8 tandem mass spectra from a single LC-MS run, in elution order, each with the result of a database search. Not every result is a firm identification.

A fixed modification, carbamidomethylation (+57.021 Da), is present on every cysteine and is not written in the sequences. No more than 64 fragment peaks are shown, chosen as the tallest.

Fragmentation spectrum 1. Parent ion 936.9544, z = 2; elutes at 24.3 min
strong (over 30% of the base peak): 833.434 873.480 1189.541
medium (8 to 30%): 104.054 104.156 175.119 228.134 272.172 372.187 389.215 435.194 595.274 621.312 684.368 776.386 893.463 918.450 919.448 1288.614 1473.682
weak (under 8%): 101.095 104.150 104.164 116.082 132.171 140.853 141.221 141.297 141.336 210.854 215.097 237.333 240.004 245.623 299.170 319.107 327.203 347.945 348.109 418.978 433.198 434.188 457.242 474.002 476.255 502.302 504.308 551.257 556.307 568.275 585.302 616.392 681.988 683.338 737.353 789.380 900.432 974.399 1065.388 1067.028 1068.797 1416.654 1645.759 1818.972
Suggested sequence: VQATGQVPSGGN[+0.9840]SEEQKR
Posterior probability: 0.85
Modified residues: deamidation on N12
Mass error: -1.6 ppm
Residues the ladder does not order: V1-Q2, P8-N12, S13-K17
Labelled peaks: 175.119 y1, 228.134 b2, 299.170 b3, 457.242 b5, 568.275 b6-17, 585.302 b6, 595.274 y11(2+), 684.368 b7, 737.353 y14(2+), 776.386 y6, 1189.541 y11, 1288.614 y12, 1416.654 y13, 1473.682 y14, 1645.759 y16

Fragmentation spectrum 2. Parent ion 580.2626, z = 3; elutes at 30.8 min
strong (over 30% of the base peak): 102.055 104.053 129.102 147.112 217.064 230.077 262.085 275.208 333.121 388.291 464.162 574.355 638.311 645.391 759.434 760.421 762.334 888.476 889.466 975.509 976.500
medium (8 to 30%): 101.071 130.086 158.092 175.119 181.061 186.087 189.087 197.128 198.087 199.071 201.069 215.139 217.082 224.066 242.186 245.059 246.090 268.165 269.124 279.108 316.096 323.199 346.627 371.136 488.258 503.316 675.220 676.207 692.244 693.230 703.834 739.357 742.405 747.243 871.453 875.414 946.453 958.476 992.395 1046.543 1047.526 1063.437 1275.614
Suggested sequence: M[+15.9949]NAMN[+0.9840]NASENAADLKK
Posterior probability: 0.50
Runners-up: M[+15.9949]NAMNN[+0.9840]ASENAADLKK, 0.40
Too few site-determining ions to place the modification firmly.
Labelled peaks for the leading candidate: 102.055 Imm-E, 104.053 Imm-M, 129.102 y1-18, 130.086 y1-17, 147.112 y1, 158.092 internal NA-28, 186.087 internal NA, 189.087 internal SE-28, 198.087 b2-64, 199.071 internal SE-18, 217.082 internal SE, 230.077 internal N[+0.9840]N, 242.186 internal LK, 245.059 b2-17, 262.085 b2, 269.124 b3-64, 275.208 y2, 316.096 b3-17, 323.199 y6(2+), 333.121 b3, 388.291 y3, 464.162 b4, 488.258 y9(2+), 503.316 y4, 574.355 y5, 638.311 y12(2+), 645.391 y6, 675.220 b6-18, 676.207 b6-17, 693.230 b6, 703.834 y13(2+), 742.405 y7-17, 747.243 b7-17, 759.434 y7, 871.453 y8-17, 888.476 y8, 958.476 y9-17, 975.509 y9, 1046.543 y10, 1275.614 y12

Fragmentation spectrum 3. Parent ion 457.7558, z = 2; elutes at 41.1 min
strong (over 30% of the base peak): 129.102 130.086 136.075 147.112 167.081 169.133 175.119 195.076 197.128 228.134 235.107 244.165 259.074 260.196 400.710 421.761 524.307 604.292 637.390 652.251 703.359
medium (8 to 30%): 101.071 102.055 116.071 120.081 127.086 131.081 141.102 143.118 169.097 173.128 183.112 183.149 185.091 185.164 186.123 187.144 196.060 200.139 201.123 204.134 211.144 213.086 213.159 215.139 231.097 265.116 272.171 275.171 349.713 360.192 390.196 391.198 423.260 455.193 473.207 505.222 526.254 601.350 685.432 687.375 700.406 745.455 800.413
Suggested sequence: LPVVDDAGK isolated at M+1
Posterior probability: 0.99
Modified residues: none
Residues the ladder does not order: none
Labelled peaks: 129.102 y1-18, 130.086 y1-17, 147.112 y1, 183.149 a2, 186.123 y2-18, 204.134 y2, 211.144 b2, 275.171 y3, 390.196 y4, 400.710 y8(2+), 505.222 y5, 524.307 b5, 604.292 y6, 703.359 y7, 800.413 y8

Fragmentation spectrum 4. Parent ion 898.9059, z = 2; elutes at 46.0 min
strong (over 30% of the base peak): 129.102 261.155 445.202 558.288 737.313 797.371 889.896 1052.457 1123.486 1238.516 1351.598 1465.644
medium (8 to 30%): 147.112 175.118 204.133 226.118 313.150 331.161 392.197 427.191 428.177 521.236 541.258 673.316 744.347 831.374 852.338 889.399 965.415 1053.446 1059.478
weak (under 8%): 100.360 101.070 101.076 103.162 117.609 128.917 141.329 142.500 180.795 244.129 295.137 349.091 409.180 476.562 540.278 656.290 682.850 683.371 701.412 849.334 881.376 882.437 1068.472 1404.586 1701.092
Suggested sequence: SDKNLDASLDSEEMGGK isolated at M+1
Posterior probability: 0.99
Modified residues: none
Residues the ladder does not order: S1-D2, S11-E12
Labelled peaks: 129.102 y1-18, 147.112 y1, 204.133 y2, 244.129 y3-17, 261.155 y3, 313.150 b3-18, 331.161 b3, 392.197 y4, 427.191 b4-18, 428.177 b4-17, 445.202 b4, 521.236 y5, 540.278 b5-18, 541.258 b5-17, 558.288 b5, 656.290 b6-17, 673.316 b6, 737.313 y7, 744.347 b7, 797.371 y15(2+), 831.374 b8, 852.338 y8, 889.399 precursor-18(2+), 889.896 precursor-17(2+), 965.415 y9, 1052.457 y10, 1059.478 b10, 1123.486 y11, 1238.516 y12, 1351.598 y13, 1404.586 b13, 1465.644 y14

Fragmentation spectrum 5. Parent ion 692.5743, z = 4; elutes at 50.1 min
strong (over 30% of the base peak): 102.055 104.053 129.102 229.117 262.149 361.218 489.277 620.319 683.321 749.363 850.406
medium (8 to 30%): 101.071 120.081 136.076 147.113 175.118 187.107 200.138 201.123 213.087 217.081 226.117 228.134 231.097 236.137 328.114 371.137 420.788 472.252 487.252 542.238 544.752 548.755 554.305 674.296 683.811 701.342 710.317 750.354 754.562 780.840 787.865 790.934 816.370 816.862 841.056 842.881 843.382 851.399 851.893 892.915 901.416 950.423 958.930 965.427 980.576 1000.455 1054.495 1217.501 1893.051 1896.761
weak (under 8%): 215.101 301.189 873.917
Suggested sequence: VETNKEAGEEETKDAAVDTEMQVSR isolated at M+1
Posterior probability: 0.99
Modified residues: none
Residues the ladder does not order: V1-E2, T3-E6, A7-D14
Labelled peaks: 101.071 Imm-Q, 102.055 Imm-E, 104.053 Imm-M, 175.118 y1, 187.107 internal VS, 200.138 internal QV-28, 201.123 a2, 213.087 internal ET-18, 215.101 internal VD, 217.081 internal DT, 228.134 internal QV, 229.117 b2, 231.097 internal ET, 236.137 y4-18(2+), 262.149 y2, 361.218 y3, 472.252 y4-17, 489.277 y4, 620.319 y5, 701.342 b6, 749.363 y6, 780.840 b14(2+), 816.370 b15(2+), 842.881 b16-18(2+), 843.382 b16-17(2+), 850.406 y7, 851.893 b16(2+), 892.915 b17-17(2+), 901.416 b17(2+), 950.423 b18-17(2+), 958.930 b18(2+), 965.427 y8, 1000.455 b19-18(2+)

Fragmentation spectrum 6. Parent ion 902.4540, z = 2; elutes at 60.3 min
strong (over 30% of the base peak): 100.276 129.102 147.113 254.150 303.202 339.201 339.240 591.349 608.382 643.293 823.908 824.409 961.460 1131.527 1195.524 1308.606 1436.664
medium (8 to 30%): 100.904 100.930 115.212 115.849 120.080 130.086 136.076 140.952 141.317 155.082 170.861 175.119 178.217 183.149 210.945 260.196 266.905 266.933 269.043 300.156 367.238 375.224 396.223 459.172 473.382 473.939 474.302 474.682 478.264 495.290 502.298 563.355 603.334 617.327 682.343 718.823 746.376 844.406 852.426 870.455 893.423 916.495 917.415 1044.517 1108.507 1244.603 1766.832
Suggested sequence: VGPLQISM[+15.9949]SQEDAQGVK isolated at M+1
Posterior probability: 0.99
Modified residues: oxidation on M8
Residues the ladder does not order: S9-Q10, A13-Q14, G15-V16
Labelled peaks: 129.102 a2, 130.086 y1-17, 147.113 y1, 155.082 internal GP, 254.150 b3, 303.202 y3, 339.201 internal PLQ, 339.240 a4, 367.238 b4, 396.223 internal GPLQ, 478.264 b5-17, 495.290 b5, 502.298 y5, 591.349 b6-17, 608.382 b6, 617.327 y6, 746.376 y7, 823.908 y15(2+), 824.409 y15(2+) iso1, 852.426 y16(2+), 893.423 precursor-17(2+), 961.460 y9, 1108.507 y10, 1131.527 y11-64, 1195.524 y11, 1308.606 y12, 1436.664 y13

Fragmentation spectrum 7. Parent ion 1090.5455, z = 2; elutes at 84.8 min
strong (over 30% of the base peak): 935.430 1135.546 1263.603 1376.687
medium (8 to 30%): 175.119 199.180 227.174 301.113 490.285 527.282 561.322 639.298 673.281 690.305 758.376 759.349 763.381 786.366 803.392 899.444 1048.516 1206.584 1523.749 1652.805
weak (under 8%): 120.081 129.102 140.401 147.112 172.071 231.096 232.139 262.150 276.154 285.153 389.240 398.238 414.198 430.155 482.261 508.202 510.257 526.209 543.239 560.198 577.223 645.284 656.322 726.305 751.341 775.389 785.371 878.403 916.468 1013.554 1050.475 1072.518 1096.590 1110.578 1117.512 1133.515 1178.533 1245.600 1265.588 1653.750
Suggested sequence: LLGNEEFIGASLGDSDATLEK isolated at M+1
Posterior probability: 0.99
Modified residues: none
Residues the ladder does not order: G3-N4, S15-D16
Labelled peaks: 120.081 Imm-F, 129.102 y1-18, 147.112 y1, 172.071 internal GN, 199.180 a2, 227.174 b2, 276.154 y2, 285.153 internal LGN, 301.113 internal GNE, 389.240 y3, 398.238 b4, 414.198 internal LGNE, 430.155 internal GNEE, 490.285 y4, 510.257 b5-17, 527.282 b5, 561.322 y5, 639.298 b6-17, 656.322 b6, 763.381 y7, 786.366 b7-17, 803.392 b7, 878.403 y8, 899.444 b8-17, 916.468 b8, 935.430 y9, 1048.516 y10, 1135.546 y11, 1206.584 y12, 1245.600 y13-18, 1263.603 y13, 1376.687 y14, 1523.749 y15, 1652.805 y16

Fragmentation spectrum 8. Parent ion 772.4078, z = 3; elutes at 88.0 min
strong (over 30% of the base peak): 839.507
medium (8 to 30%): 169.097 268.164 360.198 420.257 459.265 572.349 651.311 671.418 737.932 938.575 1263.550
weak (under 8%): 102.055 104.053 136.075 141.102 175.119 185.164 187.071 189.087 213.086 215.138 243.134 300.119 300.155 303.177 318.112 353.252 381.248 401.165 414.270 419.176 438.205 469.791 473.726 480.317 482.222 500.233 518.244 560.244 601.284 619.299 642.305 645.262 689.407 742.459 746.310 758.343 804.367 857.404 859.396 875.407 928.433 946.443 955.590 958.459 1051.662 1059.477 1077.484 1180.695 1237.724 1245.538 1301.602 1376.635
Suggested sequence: TSETVTGQAAMGEIVPAVIVGAGR isolated at M+1
Posterior probability: 0.99
Modified residues: none
Residues the ladder does not order: T1-S2, E3-T4, T6-Q8, A22-G23
Labelled peaks: 102.055 Imm-E, 104.053 Imm-M, 141.102 internal PA-28, 169.097 internal PA, 175.119 y1, 187.071 internal GE, 189.087 b2, 215.138 internal EI-28, 243.134 internal EI, 268.164 internal VPA, 300.119 b3-18, 300.155 internal GEI, 303.177 y3, 318.112 internal MGE, 360.198 y4, 381.248 internal IVPA, 401.165 b4-18, 419.176 b4, 420.257 y9(2+), 459.265 y5, 469.791 y10(2+), 480.317 internal PAVIV, 500.233 b5-18, 518.244 b5, 572.349 y6, 601.284 b6-18, 671.418 y7, 742.459 y8, 804.367 b8, 839.507 y9, 857.404 b9-18, 875.407 b9, 928.433 b10-18, 938.575 y10, 946.443 b10, 1051.662 y11, 1059.477 b11-18, 1077.484 b11, 1180.695 y12, 1237.724 y13, 1245.538 b13-18, 1263.550 b13, 1376.635 b14

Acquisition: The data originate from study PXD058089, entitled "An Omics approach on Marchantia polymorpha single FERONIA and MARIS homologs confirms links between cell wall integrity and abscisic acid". Organism: Marchantia polymorpha. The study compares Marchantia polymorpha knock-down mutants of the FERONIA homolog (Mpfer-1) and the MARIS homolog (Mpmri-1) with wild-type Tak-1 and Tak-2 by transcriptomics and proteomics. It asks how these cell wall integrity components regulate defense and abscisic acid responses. Experimental condition: run type: fraction series; material: thallus with rhizoids; pooled conditions: Tak-1, Tak-2, Mpfer-1, Mpmri-1; extract: strong cation exchange fractionation; fraction: SCX fraction 5. The sample was digested using trypsin. The measurements used Q Exactive Plus as the mass spectrometer and HCD for fragmentation.